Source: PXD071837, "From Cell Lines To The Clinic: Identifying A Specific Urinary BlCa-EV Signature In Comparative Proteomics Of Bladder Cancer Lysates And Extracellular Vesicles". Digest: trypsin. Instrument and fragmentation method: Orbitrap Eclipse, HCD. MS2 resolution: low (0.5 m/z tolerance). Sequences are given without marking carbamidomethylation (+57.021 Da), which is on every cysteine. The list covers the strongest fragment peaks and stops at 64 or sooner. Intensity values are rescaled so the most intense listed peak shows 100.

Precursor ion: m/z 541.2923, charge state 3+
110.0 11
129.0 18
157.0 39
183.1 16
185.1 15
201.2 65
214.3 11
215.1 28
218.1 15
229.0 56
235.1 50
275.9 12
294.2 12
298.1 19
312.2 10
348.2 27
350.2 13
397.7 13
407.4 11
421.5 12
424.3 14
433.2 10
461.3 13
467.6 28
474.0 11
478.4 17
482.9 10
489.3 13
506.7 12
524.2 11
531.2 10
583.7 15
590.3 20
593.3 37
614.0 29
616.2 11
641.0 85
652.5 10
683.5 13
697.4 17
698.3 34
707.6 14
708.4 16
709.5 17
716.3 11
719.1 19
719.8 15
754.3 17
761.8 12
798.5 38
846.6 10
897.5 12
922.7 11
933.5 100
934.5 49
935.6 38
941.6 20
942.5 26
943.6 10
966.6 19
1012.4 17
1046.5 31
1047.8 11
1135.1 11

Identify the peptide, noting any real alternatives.
#1 VEIPHLPQDFEVAK: 0.99

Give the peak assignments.
110.0	Imm-H
201.2	a2
218.1	y2
229.0	b2
467.6	y8²⁺
524.2	y9²⁺
593.3	y5
641.0	y11²⁺
697.4	y12²⁺
708.4	y6
761.8	y13²⁺
933.5	y8
934.5	y8 M+1
1046.5	y9